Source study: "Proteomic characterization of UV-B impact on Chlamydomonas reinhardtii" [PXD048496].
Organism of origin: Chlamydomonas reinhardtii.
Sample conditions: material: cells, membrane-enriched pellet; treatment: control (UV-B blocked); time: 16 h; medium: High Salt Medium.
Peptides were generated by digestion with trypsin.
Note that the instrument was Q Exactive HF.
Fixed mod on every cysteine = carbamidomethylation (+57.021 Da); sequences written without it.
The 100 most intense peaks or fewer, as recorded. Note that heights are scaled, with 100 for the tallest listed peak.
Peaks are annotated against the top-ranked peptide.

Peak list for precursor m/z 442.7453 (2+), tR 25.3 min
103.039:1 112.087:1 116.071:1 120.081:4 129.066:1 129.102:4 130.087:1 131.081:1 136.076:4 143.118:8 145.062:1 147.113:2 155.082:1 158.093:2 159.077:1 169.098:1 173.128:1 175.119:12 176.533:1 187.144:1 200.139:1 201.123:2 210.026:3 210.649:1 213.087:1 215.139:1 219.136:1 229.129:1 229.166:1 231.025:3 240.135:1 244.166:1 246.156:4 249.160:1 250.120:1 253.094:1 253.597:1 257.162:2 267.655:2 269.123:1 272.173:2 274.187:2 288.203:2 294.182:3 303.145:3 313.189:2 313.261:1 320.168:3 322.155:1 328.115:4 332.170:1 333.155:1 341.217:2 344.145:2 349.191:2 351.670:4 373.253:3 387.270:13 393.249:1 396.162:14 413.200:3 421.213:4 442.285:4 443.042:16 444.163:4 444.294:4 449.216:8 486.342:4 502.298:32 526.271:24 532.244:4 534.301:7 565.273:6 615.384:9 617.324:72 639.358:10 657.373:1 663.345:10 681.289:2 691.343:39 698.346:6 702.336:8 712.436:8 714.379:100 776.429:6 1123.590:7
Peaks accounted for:
| m/z | ion |
|---|---|
| 175.12 | y1 |
| 274.19 | y2 |
| 387.27 | y3 |
| 502.30 | y4 |
| 617.32 | y5 |
| 714.38 | y6 |
| 158.09 | y1-NH3 |
| 257.16 | y2-NH3 |
| 143.12 | a2 |
| 213.09 | internal PD |
| 328.12 | internal PDD |
| 344.15 | internal DDL |
| 112.09 | imm. R-NH3 |
Possible peptides:
1. GLPDDLVR, probability 0.99
Modified residues: none; Molecular formula: C38H65N11O13; Calculated mass: 883.4763 Da; Mass error: -0.3 ppm; Intensity explained: 46%; Backbone bonds with an ion: 6 of 7; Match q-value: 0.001; Protein: cysteine-S-conjugate beta-lyase (CHLRE_16g669550v5, A0A2K3CUB3); Organism: Chlamydomonas reinhardtii; Neutral mass: 883.476 Da; Order not shown by the fragments: G1-L2